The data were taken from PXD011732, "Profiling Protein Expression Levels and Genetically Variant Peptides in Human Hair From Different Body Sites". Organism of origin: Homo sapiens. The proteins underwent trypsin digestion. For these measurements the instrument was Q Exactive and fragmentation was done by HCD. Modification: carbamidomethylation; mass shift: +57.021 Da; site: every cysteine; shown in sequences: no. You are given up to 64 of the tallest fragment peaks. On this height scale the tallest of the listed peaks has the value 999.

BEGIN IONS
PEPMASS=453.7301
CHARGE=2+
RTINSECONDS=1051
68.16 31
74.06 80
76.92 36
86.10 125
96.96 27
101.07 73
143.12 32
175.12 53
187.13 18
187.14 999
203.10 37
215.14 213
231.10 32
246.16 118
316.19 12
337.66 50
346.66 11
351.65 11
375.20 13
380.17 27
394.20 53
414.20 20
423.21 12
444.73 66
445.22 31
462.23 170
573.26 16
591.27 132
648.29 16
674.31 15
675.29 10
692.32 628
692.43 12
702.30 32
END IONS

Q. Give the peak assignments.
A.
mz,ion
175.12,y1 +R
246.16,y2 +A
375.20,y3 +E
462.23,y4 +S
591.27,y5 +E
692.32,y6 +T
346.66,y6 2+
215.14,b2 +TL
316.19,b3 +T
573.26,y5-H2O
674.31,y6-H2O
675.29,y6-NH3
337.66,y6-H2O 2+
394.20,y7-H2O 2+
74.06,a1
187.14,a2
444.73,prec-H2O 2+
203.10,int TE-CO
231.10,int TE
86.10,L/I immonium

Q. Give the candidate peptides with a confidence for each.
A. TLTESEAR - 99%

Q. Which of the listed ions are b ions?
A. b2 and b3.

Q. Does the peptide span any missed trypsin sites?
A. No missed cleavages.

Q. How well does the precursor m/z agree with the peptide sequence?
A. Theoretical m/z 453.7300; mass error +0.2 ppm.

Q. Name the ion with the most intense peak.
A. m/z 187.14 = a2; the first 2 residues (TL), charge 1+, minus CO.